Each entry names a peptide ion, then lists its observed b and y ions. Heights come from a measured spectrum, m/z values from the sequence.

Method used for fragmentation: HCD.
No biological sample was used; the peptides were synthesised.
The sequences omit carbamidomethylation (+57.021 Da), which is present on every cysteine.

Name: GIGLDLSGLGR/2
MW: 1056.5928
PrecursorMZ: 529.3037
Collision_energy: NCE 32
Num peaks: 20
171.113 30 b2
175.119 3 y1
228.134 39 b3
232.140 7 y2
301.685 1 y6 2+
341.218 4 b4
345.224 3 y3
359.198 1 y7 2+
402.246 23 y4
415.740 1 y8 2+
456.245 5 b5
489.278 55 y5
500.793 1 y10 2+
569.329 1 b6
602.362 47 y6
656.361 1 b7
713.383 1 b8
717.389 98 y7
830.473 12 y8
887.495 100 y9

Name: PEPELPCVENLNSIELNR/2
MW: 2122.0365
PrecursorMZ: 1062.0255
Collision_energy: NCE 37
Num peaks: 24
175.119 6 y1
227.103 100 b2
289.162 3 y2
324.155 5 b3
402.246 9 y3
453.198 13 b4
531.289 6 y4
566.282 3 b5
644.373 3 y5
663.335 1 b6
731.405 6 y6
779.388 3 y13 2+
835.930 1 y14 2+
845.448 9 y7
948.978 1 y16 2+
958.532 5 y8
1072.575 10 y9
1201.617 11 y10
1300.686 6 y11
1460.716 4 y12
1557.769 33 y13
1670.853 2 y14
1799.896 1 y15
1896.948 1 y16

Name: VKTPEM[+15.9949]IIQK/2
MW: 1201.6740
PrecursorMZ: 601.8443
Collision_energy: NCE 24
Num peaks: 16
147.113 7 y1
228.171 72 b2
275.171 6 y2
329.218 36 b3
388.255 2 y3
437.739 4 y7 2+
488.263 15 y8 2+
528.792 1 b9 2+
552.310 15 y9 2+
648.375 2 y5
777.417 1 y6
815.433 2 b7
874.470 86 y7
928.517 6 b8
975.518 100 y8
1056.576 6 b9

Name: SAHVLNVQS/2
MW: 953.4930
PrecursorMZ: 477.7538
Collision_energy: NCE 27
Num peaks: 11
106.050 8 y1
234.108 27 y2
296.135 12 b3
311.669 8 b6 2+
361.203 19 b7 2+
395.204 20 b4
425.233 4 b8 2+
508.288 22 b5
622.331 100 b6
721.399 62 b7
849.458 6 b8

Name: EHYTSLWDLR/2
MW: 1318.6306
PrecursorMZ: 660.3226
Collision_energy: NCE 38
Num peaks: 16
175.119 21 y1
267.109 62 b2
288.203 100 y2
403.230 4 y3
430.172 18 b3
531.220 1 b4
589.309 6 y4
595.801 1 y9 2+
618.252 1 b5
702.393 5 y5
731.336 1 b6
789.425 14 y6
890.473 30 y7
1032.442 1 b8
1053.536 34 y8
1190.595 1 y9

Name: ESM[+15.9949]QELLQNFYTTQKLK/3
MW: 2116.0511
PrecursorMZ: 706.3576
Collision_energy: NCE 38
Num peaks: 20
147.113 38 y1
217.082 6 b2
260.197 34 y2
364.117 6 b3
388.292 40 y3
492.176 14 b4
514.792 4 y8 2+
516.350 20 y4
571.814 4 y9 2+
617.398 41 y5
621.218 17 b5
635.843 4 y10 2+
692.385 6 y11 2+
718.446 100 y6
734.303 19 b6
881.509 89 y7
1028.578 29 y8
1142.620 50 y9
1270.679 14 y10
1383.763 5 y11

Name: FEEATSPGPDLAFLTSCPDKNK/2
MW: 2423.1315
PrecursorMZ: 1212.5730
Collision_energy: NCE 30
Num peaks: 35
261.156 18 y2
277.118 50 b2
389.251 20 y3
406.161 46 b3
477.198 23 b4
504.278 4 y4
578.246 12 b5
601.330 55 y5
665.278 13 b6
761.361 23 y6
803.401 12 y14 2+
819.352 2 b8
831.911 10 y15 2+
848.393 30 y7
880.438 100 y16 2+
923.954 27 y17 2+
949.441 45 y8
974.478 8 y18 2+
1009.996 5 y19 2+
1031.432 3 b10
1062.525 27 y9
1074.518 6 y20 2+
1082.499 2 b20 2+
1139.520 2 b21 2+
1209.593 31 y10
1215.553 3 b12
1280.630 27 y11
1362.621 3 b13
1393.714 22 y12
1508.741 2 y13
1605.794 16 y14
1662.816 18 y15
1663.785 16 b16
1759.868 70 y16
1846.900 10 y17

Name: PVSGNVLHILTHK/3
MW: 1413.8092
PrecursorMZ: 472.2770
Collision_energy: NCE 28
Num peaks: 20
147.113 18 y1
197.128 28 b2
284.172 6 y2
374.727 9 y6 2+
385.219 8 y3
402.722 12 b8 2+
431.269 3 y7 2+
455.225 7 b5
459.264 7 b9 2+
498.303 14 y4
515.806 4 b10 2+
554.293 16 b6
566.330 9 b11 2+
566.335 9 y10 2+
609.851 100 y11 2+
611.388 11 y5
659.385 45 y12 2+
667.377 5 b7
748.446 14 y6
861.531 7 y7

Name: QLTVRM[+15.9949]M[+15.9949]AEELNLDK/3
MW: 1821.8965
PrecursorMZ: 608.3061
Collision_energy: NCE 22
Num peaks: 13
147.113 2 y1
242.150 10 b2
262.140 2 y2
375.224 3 y3
489.267 7 y4
613.276 6 y10 2+
691.326 55 y11 2+
731.393 22 y6
740.860 22 y12 2+
791.384 100 y13 2+
847.926 7 y14 2+
860.436 19 y7
931.473 7 y8

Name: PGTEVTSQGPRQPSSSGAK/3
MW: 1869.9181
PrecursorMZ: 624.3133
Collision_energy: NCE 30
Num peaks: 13
147.113 7 y1
155.081 23 b2
256.129 15 b3
275.171 4 y3
385.172 21 b4
484.240 9 b5
536.281 5 y11 2+
643.826 20 y13 2+
694.350 64 y14 2+
743.884 75 y15 2+
808.405 40 y16 2+
858.929 47 y17 2+
887.440 100 y18 2+

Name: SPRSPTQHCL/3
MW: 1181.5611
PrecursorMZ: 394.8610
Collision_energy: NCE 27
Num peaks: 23
132.102 8 y1
171.100 2 b3 2+
185.092 4 b2
214.616 11 b4 2+
263.143 13 b5 2+
292.133 41 y2
313.666 8 b6 2+
341.193 12 b3
377.696 2 b7 2+
378.179 7 y6 2+
428.225 50 b4
429.191 28 y3
446.225 21 b8 2+
499.745 31 y8 2+
525.278 4 b5
526.241 35 b9 2+
548.272 100 y9 2+
557.250 23 y4
626.326 6 b6
658.298 23 y5
754.384 21 b7
842.383 1 y7
891.443 3 b8

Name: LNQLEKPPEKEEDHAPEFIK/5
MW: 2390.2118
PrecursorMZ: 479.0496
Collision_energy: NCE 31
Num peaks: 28
147.113 39 y1
204.136 4 y3 2+
228.134 14 b2
260.197 8 y2
317.184 34 y5 2+
356.193 14 b3
407.265 8 y3
421.232 9 y7 2+
436.238 4 b11 3+
479.252 100 b12 3+
523.591 7 y13 3+
536.308 5 y4
555.942 33 y14 3+
563.281 6 b14 3+
598.640 8 y15 3+
607.788 5 y10 2+
619.311 5 b16 3+
633.361 60 y5
641.655 7 y16 3+
662.325 5 b17 3+
671.836 5 y11 2+
679.349 11 y17 3+
704.398 13 y6
711.348 4 b18 3+
784.883 20 y13 2+
833.410 45 y14 2+
841.457 6 y7
844.418 5 b14 2+

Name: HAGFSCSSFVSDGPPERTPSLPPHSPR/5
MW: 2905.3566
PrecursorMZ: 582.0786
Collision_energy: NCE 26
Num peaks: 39
175.119 8 y1
209.103 5 b2
248.635 6 y4 2+
250.616 3 b5 2+
266.125 2 b3
272.172 3 y2
297.161 7 y5 2+
330.632 4 b6 2+
345.688 100 y6 2+
359.204 4 y3
402.230 2 y7 2+
413.193 9 b4
490.932 4 y13 3+
494.272 6 y9 2+
496.263 7 y4
500.225 13 b5
523.283 19 y14 3+
540.732 3 b10 2+
542.290 26 y15 3+
580.632 18 y16 3+
584.248 3 b11 2+
593.315 31 y5
609.643 77 y17 3+
622.847 5 y11 2+
642.666 32 y18 3+
660.256 10 b6
687.368 5 y12 2+
690.368 37 y6
691.689 10 y19 3+
720.699 5 y20 3+
735.894 13 y13 2+
747.288 5 b7
784.421 14 y14 2+
812.931 18 y15 2+
834.320 15 b8
870.445 10 y16 2+
913.961 28 y17 2+
963.495 4 y18 2+
981.388 15 b9

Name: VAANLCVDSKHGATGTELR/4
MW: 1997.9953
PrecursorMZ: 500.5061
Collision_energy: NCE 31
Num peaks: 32
171.113 50 b2
175.119 8 y1
242.150 5 b3
288.203 33 y2
338.685 2 y6 2+
356.193 9 b4
357.196 2 y10 3+
386.207 2 y11 3+
417.246 6 y3
457.572 3 y13 3+
469.277 6 b5
471.244 27 y9 2+
494.577 2 b15 3+
510.916 11 y14 3+
518.293 5 y4
535.291 6 y10 2+
548.611 24 y15 3+
575.315 20 y5
578.807 30 y11 2+
586.625 28 y16 3+
610.304 60 y17 3+
629.308 7 b6
633.983 77 y18 3+
636.321 65 y12 2+
676.362 24 y6
685.855 71 y13 2+
747.400 7 y7
765.870 100 y14 2+
804.421 35 y8
822.412 42 y15 2+
879.434 18 y16 2+
941.480 20 y9